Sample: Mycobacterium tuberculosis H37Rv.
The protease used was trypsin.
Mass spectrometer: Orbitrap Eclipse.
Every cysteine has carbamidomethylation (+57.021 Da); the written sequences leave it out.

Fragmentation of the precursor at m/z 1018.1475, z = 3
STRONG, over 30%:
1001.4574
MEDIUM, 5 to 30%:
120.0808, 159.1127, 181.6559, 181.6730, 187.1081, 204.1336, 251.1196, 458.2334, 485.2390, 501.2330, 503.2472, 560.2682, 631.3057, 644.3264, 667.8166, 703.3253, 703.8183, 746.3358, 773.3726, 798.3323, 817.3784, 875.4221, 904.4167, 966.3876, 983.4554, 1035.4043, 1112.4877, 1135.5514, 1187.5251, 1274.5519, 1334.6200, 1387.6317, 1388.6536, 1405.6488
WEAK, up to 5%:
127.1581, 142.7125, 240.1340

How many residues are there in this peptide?
It contains 31 residues.

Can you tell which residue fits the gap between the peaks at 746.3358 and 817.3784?
The residue mass of alanine (A) is 71.0371, which matches the gap of 71.0426.

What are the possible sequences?
SVASGEIEFVDAEAFLLSGEPSADAGPSDGK, near certain, 99%

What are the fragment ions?
| m/z | ion |
|---|---|
| 204.13 | y(2) +GK |
| 503.25 | y(5) +PSD |
| 560.27 | y(6) +G |
| 631.31 | y(7) +A |
| 746.34 | y(8) +D |
| 817.38 | y(9) +A |
| 904.42 | y(10) +S |
| 1001.46 | y(11) +P |
| 501.23 | y(11) 2+ |
| 1187.53 | y(13) +GE |
| 1274.55 | y(14) +S |
| 1387.63 | y(15) +L |
| 187.11 | b(2) +SV |
| 644.33 | b(7) |
| 773.37 | b(8) +E |
| 1334.62 | b(13) |
| 1405.65 | b(14) +A |
| 485.24 | y(5)-H2O |
| 983.46 | y(11)-H2O |
| 1112.49 | y(12)-H2O |
| 240.13 | b(3)-H2O |
| 159.11 | a(2) |
| 120.08 | imm F |

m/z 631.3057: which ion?
m/z 631.3057 is labelled y(7), which refers to the last 7 residues (AGPSDGK), charge 1+.

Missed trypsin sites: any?
Count: 0.

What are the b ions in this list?
b2, b7, b8, b13 and b14.

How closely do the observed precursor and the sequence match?
From the calculated m/z, 1018.1472, an error of +0.3 ppm follows.